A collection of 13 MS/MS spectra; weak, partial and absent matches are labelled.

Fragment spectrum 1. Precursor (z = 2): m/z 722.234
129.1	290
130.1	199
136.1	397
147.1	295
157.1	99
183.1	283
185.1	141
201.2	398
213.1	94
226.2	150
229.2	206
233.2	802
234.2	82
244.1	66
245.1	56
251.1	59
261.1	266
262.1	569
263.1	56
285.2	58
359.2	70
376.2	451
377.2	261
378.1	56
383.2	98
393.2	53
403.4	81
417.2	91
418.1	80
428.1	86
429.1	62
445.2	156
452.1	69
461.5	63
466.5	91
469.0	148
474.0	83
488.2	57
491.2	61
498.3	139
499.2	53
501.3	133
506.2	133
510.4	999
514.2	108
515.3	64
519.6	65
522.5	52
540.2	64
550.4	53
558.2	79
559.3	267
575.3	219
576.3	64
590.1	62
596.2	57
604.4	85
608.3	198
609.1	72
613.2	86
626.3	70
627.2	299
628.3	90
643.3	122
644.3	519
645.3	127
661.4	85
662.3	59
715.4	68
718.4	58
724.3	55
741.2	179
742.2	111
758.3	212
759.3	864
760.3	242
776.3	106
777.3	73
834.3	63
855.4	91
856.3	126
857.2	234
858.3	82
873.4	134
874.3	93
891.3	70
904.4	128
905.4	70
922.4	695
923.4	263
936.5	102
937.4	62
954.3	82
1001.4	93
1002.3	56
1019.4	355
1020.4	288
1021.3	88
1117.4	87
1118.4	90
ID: LDPY[Phospho]DSS[Phospho]EDDK
Confidence: 50%
Competing matches: LDPY[Phospho]DS[Phospho]SEDDK 25%; LDPYDS[Phospho]S[Phospho]EDDK 25%
Too few site-determining ions to place the modification firmly.
Source protein: Septin-4 (Septin4, P28661)
Protein positions: 112-122
Measured neutral mass: 1442.453 Da
Peak identities for the leading candidate: y1 147.1 | y2 262.1 | y3 377.2 | y4 506.2 | y8 1118.4 | y9^2+ 608.3 | b2 229.2 | y1-H2O 129.1 | y2-H2O 244.1 | y3-H2O 359.2 | y4-H2O 488.2 | y5-H3PO4 575.3 | y7-H2O 857.2 | y9-H3PO4 1117.4 | a2 201.2 | y3 isotope 378.1 | y5-H3PO4 isotope 576.3 | y7-H2O isotope 858.3

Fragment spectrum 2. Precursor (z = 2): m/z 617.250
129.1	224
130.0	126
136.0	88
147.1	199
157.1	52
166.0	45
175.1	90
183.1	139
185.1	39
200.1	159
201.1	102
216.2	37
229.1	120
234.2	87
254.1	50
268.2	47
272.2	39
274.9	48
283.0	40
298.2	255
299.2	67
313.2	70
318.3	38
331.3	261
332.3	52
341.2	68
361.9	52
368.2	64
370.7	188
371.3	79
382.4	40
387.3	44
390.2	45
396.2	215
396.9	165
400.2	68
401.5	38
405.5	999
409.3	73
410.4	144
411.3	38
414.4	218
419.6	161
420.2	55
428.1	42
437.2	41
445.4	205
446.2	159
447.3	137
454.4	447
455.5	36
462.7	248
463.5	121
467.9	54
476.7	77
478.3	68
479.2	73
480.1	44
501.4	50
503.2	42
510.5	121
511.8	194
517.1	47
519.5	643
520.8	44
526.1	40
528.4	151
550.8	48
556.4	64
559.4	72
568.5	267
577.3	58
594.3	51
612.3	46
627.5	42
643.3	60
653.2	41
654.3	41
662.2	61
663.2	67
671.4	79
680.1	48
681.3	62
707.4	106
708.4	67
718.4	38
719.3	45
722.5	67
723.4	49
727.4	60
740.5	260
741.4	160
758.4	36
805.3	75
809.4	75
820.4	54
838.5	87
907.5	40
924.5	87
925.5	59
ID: LDS[Phospho]PSRS[Phospho]PSK
Confidence: 98%
Modifications: phosphorylation on S3 and phosphorylation on S7
Source protein: Phospholipid transfer protein C2CD2L (C2cd2l, Q80X80)
Protein positions: 462-471
Measured neutral mass: 1232.485 Da
Stretches of unproven order: L1-D2, P4-S5, R6-S7
Peak identities: y1 147.1 | y2 234.2 | y3 331.3 | y5 654.3 | y7 838.5 | b2 229.1 | b3 396.2 | y1-H2O 129.1 | y2-H2O 216.2 | y3-H2O 313.2 | y4-H3PO4 400.2 | y5-H3PO4 556.4 | y6-H3PO4 643.3 | y7-H3PO4 740.5 | y7-H2O 820.4 | y8-H3PO4 907.5 | y8-H3PO4^2+ 454.4 | y9-H3PO4^2+ 511.8 | b3-H3PO4 298.2 | b6-H2O 718.4 | b6-NH3 719.3 | b7-H3PO4 805.3 | a3 368.2 | parent-H3PO4^2+ 568.5

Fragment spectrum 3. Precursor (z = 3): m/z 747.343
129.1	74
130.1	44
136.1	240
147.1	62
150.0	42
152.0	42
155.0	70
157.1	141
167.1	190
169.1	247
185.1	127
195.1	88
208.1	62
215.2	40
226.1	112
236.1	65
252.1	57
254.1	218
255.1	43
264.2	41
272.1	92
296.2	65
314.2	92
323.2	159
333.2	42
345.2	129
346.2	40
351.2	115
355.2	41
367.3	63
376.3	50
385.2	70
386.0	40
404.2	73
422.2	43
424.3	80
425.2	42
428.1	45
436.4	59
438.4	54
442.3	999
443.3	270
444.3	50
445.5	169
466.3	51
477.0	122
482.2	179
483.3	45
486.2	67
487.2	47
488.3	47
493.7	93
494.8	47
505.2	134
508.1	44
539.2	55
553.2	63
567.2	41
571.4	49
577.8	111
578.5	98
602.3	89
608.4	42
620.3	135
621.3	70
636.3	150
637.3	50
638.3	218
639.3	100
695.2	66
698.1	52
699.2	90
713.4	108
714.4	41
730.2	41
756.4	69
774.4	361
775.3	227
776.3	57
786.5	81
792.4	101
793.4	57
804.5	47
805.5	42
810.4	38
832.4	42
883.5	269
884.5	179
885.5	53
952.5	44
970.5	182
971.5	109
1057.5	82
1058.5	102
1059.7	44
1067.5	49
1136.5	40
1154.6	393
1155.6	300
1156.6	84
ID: SS[Phospho]PPATDPGPVPSSPSQEPPTK
Confidence: 55%
Competing matches: SSPPAT[Phospho]DPGPVPSSPSQEPPTK 35%; S[Phospho]SPPATDPGPVPSSPSQEPPTK 10%
Too few site-determining ions to place the modification firmly.
Source protein: UBX domain-containing protein 1 (Ubxn1, Q922Y1)
Protein positions: 187-208
Measured neutral mass: 2239.007 Da
Peak identities for the leading candidate: y1 147.1 | y3 345.2 | y4 442.3 | y5 571.4 | y7 786.5 | y8 883.5 | y9 970.5 | y10 1057.5 | y11 1154.6 | y11^2+ 577.8 | y16^2+ 810.4 | b13^2+ 636.3 | y1-H2O 129.1 | y4-H2O 424.3 | y9-H2O 952.5 | b2-H3PO4 157.1 | b3-H3PO4 254.1 | b4-H3PO4 351.2 | b5-H3PO4 422.2 | b7-H3PO4 638.3 | b9-H3PO4 792.4 | y4 isotope 443.3 | b7-H3PO4 isotope 639.3 | b9-H3PO4 isotope 793.4 | y8 isotope 884.5 | y9 isotope 971.5 | y11 isotope 1155.6

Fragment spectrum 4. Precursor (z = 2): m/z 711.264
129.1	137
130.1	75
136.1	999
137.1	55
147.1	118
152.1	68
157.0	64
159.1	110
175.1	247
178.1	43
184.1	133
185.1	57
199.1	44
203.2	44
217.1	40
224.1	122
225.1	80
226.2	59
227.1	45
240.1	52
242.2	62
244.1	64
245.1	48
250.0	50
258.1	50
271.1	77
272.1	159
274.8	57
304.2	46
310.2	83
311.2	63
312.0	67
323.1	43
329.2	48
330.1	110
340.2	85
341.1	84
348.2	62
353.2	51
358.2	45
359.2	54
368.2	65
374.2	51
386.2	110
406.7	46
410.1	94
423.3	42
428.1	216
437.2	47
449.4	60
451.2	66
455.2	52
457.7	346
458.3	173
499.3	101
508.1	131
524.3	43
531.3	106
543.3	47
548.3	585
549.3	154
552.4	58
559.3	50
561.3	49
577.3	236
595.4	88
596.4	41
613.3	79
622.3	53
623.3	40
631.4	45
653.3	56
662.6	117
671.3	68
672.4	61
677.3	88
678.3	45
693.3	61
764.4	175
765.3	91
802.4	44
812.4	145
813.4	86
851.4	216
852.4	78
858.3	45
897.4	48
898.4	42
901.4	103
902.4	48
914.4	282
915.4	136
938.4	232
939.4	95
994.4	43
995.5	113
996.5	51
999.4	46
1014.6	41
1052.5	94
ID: SDS[Phospho]GGSSSEPFER
Confidence: 80%
Competing matches: S[Phospho]DSGGSSSEPFER 15%
Too few site-determining ions to place the modification firmly.
Source protein: Protein PRRC2A (Prrc2a, Q7TSC1)
Protein positions: 759-771
Measured neutral mass: 1420.513 Da
Peak identities for the leading candidate: y2 304.2 | y3 451.2 | y4 548.3 | y5 677.3 | y6 764.4 | y7 851.4 | y8 938.4 | y9 995.5 | y10 1052.5 | b2 203.2 | y4-NH3 531.3 | b3-H3PO4 272.1 | b4-H3PO4 329.2 | b5-H3PO4 386.2 | y1 or a2 175.1 | parent-H3PO4^2+ 662.6 | y4 isotope 549.3 | y5 isotope 678.3 | y6 isotope 765.3 | y7 isotope 852.4 | y8 isotope 939.4 | y9 isotope 996.5

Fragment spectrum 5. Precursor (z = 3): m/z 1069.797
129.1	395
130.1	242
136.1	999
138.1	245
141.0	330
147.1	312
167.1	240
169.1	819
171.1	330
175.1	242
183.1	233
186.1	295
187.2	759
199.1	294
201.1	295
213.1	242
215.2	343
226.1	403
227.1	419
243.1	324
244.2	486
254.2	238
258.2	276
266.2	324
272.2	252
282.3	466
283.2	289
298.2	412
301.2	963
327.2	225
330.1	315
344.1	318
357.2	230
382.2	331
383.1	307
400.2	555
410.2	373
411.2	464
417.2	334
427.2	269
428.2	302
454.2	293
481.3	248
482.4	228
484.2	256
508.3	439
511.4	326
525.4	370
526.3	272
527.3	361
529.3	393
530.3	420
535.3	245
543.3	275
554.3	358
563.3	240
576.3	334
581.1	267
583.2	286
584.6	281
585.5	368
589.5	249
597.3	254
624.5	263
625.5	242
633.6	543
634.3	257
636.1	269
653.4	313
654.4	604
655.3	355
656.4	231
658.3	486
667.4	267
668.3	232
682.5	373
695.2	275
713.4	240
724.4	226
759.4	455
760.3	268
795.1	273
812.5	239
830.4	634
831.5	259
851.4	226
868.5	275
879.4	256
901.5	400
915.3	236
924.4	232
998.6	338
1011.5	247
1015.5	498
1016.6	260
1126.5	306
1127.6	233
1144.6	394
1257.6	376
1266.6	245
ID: AS[Phospho]LKEDST[Phospho]QEDVTSMPALENAATEEVGPK
Confidence: 45%
Competing matches: AS[Phospho]LKEDS[Phospho]TQEDVTSMPALENAATEEVGPK 35%; ASLKEDS[Phospho]T[Phospho]QEDVTSMPALENAATEEVGPK 10%
Too few site-determining ions to place the modification firmly.
Source protein: Trafficking protein particle complex subunit 12 (Trappc12, Q8K2L8)
Protein positions: 148-176
Measured neutral mass: 3206.369 Da
Peak identities for the leading candidate: y1 147.1 | y2 244.2 | y3 301.2 | y4 400.2 | y5 529.3 | y6 658.3 | y7 759.4 | y8 830.4 | y9 901.5 | y10 1015.5 | y11 1144.6 | y12 1257.6 | b6 724.4 | y1-H2O 129.1 | b2-H3PO4 141.0 | b3-H3PO4 254.2 | b7-H3PO4^2+ 357.2 | b10-H3PO4^2+ 576.3 | b4-H3PO4 or y4-H2O 382.2 | b7-H3PO4 or y14^2+ 713.4 | b11-H3PO4 or b23-H2O^2+ 1266.6 | y7 isotope 760.3 | y8 isotope 831.5 | y10 isotope 1016.6

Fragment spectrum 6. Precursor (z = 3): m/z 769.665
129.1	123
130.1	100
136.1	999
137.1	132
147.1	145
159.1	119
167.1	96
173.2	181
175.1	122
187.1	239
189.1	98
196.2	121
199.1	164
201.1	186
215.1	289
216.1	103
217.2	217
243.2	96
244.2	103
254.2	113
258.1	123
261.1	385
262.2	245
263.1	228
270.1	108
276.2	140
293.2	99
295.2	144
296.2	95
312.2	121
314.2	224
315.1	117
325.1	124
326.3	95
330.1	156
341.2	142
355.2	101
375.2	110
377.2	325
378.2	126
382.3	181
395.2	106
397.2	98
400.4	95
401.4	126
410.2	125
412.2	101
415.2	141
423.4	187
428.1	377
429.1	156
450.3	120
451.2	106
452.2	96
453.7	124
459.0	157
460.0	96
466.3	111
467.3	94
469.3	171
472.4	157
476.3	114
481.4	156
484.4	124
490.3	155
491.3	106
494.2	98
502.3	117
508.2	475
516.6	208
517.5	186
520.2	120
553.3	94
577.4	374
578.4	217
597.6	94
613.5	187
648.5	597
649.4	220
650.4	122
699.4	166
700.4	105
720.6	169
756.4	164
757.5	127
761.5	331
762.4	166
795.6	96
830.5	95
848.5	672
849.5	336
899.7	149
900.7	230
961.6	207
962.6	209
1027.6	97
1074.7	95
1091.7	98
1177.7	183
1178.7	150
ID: GS[Phospho]PTGSS[Phospho]PNNASELSLASLTEK
Confidence: 40%
Competing matches: GSPTGS[Phospho]S[Phospho]PNNASELSLASLTEK 25%; GSPT[Phospho]GSS[Phospho]PNNASELSLASLTEK 15%; GSPTGSS[Phospho]PNNAS[Phospho]ELSLASLTEK 5%
Too few site-determining ions to place the modification firmly.
Source protein: Cytospin-B (Specc1, Q5SXY1)
Protein positions: 354-375
Measured neutral mass: 2305.973 Da
Peak identities for the leading candidate: y1 147.1 | y2 276.2 | y3 377.2 | y4 490.3 | y5 577.4 | y6 648.5 | y7 761.5 | y8 848.5 | y9 961.6 | y11 1177.7 | y1-H2O 129.1 | b5-H3PO4 382.3 | b16^2+ or y8-H2O 830.5 | y6 isotope 649.4 | y7 isotope 762.4 | y8 isotope 849.5 | y11 isotope 1178.7

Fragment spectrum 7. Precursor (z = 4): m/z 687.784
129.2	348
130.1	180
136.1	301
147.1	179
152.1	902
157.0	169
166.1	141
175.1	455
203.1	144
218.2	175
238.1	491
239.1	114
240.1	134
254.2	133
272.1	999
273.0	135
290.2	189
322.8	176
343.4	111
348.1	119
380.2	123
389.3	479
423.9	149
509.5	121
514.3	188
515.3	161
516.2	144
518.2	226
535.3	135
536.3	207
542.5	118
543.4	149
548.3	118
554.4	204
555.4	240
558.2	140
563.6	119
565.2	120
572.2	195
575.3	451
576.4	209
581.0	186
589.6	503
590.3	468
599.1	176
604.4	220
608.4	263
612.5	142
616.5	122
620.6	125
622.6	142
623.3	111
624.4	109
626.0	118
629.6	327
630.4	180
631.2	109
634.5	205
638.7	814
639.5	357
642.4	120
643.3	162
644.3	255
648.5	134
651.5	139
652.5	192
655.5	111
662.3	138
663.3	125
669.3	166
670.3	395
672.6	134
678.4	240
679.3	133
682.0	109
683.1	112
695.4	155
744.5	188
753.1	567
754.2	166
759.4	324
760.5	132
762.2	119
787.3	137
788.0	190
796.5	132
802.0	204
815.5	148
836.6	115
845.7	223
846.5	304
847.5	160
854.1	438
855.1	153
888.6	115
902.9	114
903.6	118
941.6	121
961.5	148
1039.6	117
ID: RPKPERPPS[Phospho]TSSSDSDSDS[Phospho]GEVDR
Confidence: 55%
Competing matches: RPKPERPPS[Phospho]TSSSDSDS[Phospho]DSGEVDR 25%; RPKPERPPST[Phospho]SSSDSDSDS[Phospho]GEVDR 10%
Too few site-determining ions to place the modification firmly.
Source protein: Hepatoma-derived growth factor-related protein 2 (Hdgfl2, Q3UMU9)
Protein positions: 293-316
Measured neutral mass: 2747.107 Da
Peak identities for the leading candidate: y1 175.1 | y2 290.2 | y3 389.3 | y4 518.2 | y5 575.3 | b2 254.2 | b4^2+ 240.1 | b5 608.4 | b14^2+ 802.0 | b16^2+ 902.9 | y6-H3PO4 644.3 | y7-H3PO4 759.4 | y8-H3PO4 846.5 | y9-H3PO4 961.5 | b5-H2O 590.3 | b9-H3PO4^2+ 514.3 | b13-H3PO4^2+ 695.4 | b14-H3PO4^2+ 753.1 | b15-H3PO4^2+ 796.5 | b16-H3PO4^2+ 854.1 | a1 129.2 | b13^2+ or b20^3+ 744.5 | y5 isotope 576.4 | y7-H3PO4 isotope 760.5 | y8-H3PO4 isotope 847.5

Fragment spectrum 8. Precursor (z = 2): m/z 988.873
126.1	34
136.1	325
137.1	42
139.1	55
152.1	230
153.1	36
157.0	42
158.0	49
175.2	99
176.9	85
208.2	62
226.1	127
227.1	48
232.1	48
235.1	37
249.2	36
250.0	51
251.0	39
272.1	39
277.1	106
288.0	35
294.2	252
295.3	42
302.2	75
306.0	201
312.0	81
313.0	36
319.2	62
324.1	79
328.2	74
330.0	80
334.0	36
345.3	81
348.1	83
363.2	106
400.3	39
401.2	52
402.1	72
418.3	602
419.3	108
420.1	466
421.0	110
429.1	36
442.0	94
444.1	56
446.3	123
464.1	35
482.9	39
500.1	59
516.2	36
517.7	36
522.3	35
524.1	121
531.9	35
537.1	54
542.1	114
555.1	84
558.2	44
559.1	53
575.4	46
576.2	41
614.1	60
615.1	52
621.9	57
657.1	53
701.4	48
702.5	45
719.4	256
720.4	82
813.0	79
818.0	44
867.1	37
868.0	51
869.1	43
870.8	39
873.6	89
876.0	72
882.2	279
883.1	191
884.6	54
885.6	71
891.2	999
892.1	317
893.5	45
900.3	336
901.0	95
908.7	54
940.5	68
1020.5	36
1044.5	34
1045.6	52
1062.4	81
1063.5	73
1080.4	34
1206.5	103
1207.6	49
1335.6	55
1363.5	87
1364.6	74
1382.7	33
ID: RHS[Phospho]T[Phospho]EGEEGDVSDVGSR
Confidence: 99%
Modifications: phosphorylation on S3 and phosphorylation on T4
Source protein: F-box only protein 41 (Fbxo41, Q6NS60)
Protein positions: 474-490
Measured neutral mass: 1975.731 Da
Stretches of unproven order: R1-H2, S3-T4, G9-D10, V11-D13, G15-S16
Peak identities: y1 175.2 | y3 319.2 | y4 418.3 | y7 719.4 | y9^2+ 446.3 | y10 1020.5 | y11^2+ 575.4 | y12 1206.5 | y13 1335.6 | b2 294.2 | y3-NH3 302.2 | y4-H2O 400.3 | y4-NH3 401.2 | y5-NH3 516.2 | y7-H2O 701.4 | b2-NH3 277.1 | b3-H3PO4 363.2 | b3-NH3 444.1 | y4 isotope 419.3 | y7 isotope 720.4 | y12 isotope 1207.6

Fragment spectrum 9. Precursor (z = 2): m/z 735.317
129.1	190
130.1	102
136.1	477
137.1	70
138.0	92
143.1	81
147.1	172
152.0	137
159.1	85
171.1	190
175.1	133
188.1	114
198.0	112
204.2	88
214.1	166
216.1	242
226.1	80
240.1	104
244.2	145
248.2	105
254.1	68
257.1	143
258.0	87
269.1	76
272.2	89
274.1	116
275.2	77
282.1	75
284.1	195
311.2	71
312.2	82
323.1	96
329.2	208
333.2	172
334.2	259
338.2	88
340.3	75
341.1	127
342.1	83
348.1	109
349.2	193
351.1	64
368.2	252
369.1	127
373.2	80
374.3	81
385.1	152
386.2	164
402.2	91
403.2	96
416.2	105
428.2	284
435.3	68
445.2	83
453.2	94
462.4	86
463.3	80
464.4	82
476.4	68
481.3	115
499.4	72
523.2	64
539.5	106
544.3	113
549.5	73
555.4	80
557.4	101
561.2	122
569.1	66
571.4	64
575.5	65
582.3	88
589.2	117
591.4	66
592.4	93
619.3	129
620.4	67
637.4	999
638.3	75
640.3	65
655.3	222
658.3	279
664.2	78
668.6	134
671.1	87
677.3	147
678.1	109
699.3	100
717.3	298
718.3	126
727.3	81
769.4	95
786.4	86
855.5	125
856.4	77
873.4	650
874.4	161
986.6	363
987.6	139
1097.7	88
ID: ST[Phospho]SQLSQTESGHK
Confidence: 35%
Competing matches: S[Phospho]TSQLSQTESGHK 30%; STS[Phospho]QLSQTESGHK 30%
Too few site-determining ions to place the modification firmly.
Source protein: Regulating synaptic membrane exocytosis protein 1 (Rims1, Q99NE5)
Protein positions: 1219-1231
Measured neutral mass: 1468.619 Da
Peak identities for the leading candidate: y1 147.1 | y2 284.1 | y3 341.1 | y4 428.2 | y5 557.4 | y6 658.3 | y7 786.4 | y8 873.4 | y9 986.6 | b2 269.1 | y1-H2O 129.1 | y6-H2O 640.3 | b2-H3PO4 171.1 | b4-H3PO4 386.2 | b5-H3PO4 499.4 | y8 isotope 874.4 | y9 isotope 987.6

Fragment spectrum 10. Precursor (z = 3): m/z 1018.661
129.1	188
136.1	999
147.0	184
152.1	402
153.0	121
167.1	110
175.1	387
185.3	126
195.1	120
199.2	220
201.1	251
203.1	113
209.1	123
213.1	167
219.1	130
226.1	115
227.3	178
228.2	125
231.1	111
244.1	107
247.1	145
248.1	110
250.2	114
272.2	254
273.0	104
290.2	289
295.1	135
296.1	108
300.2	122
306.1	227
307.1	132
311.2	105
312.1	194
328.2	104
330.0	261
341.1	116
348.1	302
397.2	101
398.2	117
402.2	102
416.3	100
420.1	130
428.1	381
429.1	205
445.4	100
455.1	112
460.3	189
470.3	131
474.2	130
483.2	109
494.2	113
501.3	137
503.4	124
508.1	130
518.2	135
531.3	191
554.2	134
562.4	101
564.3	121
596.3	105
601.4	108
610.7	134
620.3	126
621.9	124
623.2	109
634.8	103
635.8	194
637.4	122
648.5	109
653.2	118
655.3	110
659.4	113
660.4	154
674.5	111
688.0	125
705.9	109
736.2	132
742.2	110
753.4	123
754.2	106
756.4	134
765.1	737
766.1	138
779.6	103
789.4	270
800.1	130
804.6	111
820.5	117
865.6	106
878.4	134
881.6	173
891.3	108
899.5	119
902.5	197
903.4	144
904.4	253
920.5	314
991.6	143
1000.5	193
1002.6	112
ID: MDTESEEDDGHEWEDMDDEEGS[Phospho]DDR picked at isotope +1
Confidence: 99%
Modifications: phosphorylation on S22
Source protein: Protein LTV1 homolog (Ltv1, Q6NSQ7)
Protein positions: 175-199
Measured neutral mass: 3052.961 Da (M+1 peak)
Stretches of unproven order: M1-D2, E4-S5, E6-D23
Peak identities: y1 175.1 | y2 290.2 | b2 247.1 | b3 348.1 | b5 564.3 | y4-H3PO4 474.2 | y5-H3PO4 531.3 | y6-H3PO4 660.4 | a2 219.1 | y14^2+ or y8-H3PO4 904.4

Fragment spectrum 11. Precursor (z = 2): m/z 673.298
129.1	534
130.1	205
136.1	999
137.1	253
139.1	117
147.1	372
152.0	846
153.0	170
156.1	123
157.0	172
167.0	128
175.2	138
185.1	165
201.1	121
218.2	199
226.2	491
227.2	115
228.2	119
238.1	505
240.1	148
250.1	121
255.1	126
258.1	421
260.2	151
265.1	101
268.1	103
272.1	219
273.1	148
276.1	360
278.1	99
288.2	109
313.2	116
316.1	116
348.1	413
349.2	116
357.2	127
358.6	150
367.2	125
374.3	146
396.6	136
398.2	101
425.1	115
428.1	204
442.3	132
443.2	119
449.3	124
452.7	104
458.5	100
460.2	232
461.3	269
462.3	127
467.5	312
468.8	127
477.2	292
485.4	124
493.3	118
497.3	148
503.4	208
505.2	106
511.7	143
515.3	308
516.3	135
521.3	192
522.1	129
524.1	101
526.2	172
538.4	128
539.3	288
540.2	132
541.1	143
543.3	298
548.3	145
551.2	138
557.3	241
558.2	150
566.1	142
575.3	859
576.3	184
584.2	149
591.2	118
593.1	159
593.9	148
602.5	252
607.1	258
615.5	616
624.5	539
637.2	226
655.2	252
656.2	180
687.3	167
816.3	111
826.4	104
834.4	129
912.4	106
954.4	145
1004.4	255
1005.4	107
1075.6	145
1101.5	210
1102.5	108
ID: KPSTSSVTS[Phospho]DEK
Confidence: 85%
Competing matches: KPSTSSVT[Phospho]SDEK 10%
Too few site-determining ions to place the modification firmly.
Modifications: phosphorylation on S9
Source protein: GRB2-associated-binding protein 2 (Gab2, Q9Z1S8)
Protein positions: 618-629
Measured neutral mass: 1344.581 Da
Stretches of unproven order: K1-P2, T4-V7, T8-D10
Peak identities for the leading candidate: y1 147.1 | y2 276.1 | b2 226.2 | b3 313.2 | b7 687.3 | y1-H2O 129.1 | y4-H3PO4 460.2 | y8-H3PO4 834.4 | b11-H3PO4 1101.5 | parent-H3PO4^2+ 624.5 | b11-H3PO4 isotope 1102.5

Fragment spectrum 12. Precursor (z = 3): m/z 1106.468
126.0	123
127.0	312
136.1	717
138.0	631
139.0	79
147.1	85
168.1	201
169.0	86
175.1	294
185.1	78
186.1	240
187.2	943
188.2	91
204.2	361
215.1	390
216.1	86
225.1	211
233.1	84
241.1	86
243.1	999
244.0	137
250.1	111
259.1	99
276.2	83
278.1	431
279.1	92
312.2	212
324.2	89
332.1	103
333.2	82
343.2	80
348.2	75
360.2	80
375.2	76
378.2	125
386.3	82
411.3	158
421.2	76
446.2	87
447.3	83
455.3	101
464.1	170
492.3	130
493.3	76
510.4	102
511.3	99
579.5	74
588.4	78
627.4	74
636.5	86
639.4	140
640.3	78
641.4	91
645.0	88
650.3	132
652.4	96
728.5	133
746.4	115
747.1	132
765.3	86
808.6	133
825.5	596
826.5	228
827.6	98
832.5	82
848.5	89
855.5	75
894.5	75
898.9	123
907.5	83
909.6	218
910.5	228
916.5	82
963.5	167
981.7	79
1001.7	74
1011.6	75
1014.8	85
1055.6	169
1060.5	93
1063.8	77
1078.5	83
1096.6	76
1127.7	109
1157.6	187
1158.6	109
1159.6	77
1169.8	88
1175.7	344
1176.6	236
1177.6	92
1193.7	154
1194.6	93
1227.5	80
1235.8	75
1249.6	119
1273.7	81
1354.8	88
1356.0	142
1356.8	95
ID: TLYNVEEEDNTPSTHFS[Phospho]PPSS[Phospho]PSMVVHR
Confidence: 80%
Measured neutral mass: 3316.382 Da
Peak identities: y1 175.1 | y2 312.2 | y3 411.3 | y4 510.4 | y5 641.4 | y6 728.5 | y7 825.5 | y10 1176.6 | y11 1273.7 | b2 215.1 | b3 378.2 | b4 492.3 | y8-H3PO4 894.5 | y9-H3PO4 981.7 | y10-H3PO4 1078.5 | y11-H3PO4 1175.7 | y11-H3PO4^2+ 588.4 | b3-H2O 360.2 | a2 187.2 | immonium Y 136.1 | y7 isotope 826.5 | y10 isotope 1177.6

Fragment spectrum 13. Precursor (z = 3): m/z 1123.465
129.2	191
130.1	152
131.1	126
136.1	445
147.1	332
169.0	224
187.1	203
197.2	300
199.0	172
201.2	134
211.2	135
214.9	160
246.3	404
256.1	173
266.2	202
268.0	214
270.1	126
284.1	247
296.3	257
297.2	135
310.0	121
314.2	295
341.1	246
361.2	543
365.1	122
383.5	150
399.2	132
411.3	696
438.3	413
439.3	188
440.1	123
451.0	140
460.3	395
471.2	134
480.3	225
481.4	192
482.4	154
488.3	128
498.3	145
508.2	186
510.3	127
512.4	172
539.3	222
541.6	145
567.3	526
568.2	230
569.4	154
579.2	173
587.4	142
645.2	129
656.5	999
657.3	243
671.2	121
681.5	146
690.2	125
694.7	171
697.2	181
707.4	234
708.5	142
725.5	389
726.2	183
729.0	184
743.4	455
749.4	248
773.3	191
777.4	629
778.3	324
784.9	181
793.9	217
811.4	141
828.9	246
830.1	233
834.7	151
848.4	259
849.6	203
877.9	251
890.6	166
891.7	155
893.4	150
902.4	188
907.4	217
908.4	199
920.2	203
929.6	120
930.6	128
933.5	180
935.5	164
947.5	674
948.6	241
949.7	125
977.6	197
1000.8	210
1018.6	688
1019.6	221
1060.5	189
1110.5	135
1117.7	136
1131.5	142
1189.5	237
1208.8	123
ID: SAPPAGDEPLAET[Phospho]ES[Phospho]ES[Phospho]EAELAGFSPVVDVK
Confidence: 98%
Modifications: phosphorylation on T13, phosphorylation on S15 and phosphorylation on S17
Source protein: Reticulophagy regulator 2 (Retreg2, Q6NS82)
Protein positions: 262-292
Measured neutral mass: 3367.373 Da
Stretches of unproven order: S1-P3, P4-L10, A11-E20, P26-V27
Peak identities: y1 147.1 | y2 246.3 | y3 361.2 | y4 460.3 | y6 656.5 | y7 743.4 | y8 890.6 | y9 947.5 | y10 1018.6 | y11 1131.5 | b3 256.1 | b10 935.5 | b8 or y7-H2O 725.5 | y6 isotope 657.3 | y9 isotope 948.6

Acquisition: The specimen is from Mus musculus. The instrument was Orbitrap Fusion Lumos. Low-resolution MS/MS; allow 0.5 m/z on fragment masses.